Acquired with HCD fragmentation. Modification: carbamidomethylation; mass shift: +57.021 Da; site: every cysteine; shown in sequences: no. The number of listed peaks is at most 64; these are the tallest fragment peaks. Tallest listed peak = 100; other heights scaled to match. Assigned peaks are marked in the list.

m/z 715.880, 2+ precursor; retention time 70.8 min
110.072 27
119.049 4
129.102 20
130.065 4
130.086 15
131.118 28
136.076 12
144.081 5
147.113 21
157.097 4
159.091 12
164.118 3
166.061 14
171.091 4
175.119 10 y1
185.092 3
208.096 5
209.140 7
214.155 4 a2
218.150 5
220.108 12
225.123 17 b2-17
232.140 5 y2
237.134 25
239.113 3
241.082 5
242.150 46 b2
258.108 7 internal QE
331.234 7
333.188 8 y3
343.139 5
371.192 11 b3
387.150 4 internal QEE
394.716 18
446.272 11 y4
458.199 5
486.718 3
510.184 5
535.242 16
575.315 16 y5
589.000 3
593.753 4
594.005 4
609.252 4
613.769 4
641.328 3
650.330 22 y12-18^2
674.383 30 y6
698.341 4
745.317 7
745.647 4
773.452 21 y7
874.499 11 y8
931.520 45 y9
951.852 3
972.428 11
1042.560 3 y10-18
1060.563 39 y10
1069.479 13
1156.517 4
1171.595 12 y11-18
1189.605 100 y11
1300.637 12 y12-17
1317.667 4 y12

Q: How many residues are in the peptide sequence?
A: Peptide length = 13 residues.

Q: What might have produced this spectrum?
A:
1. IQEEGTVVELTGR (confidence 99%)

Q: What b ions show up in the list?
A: b2 and b3.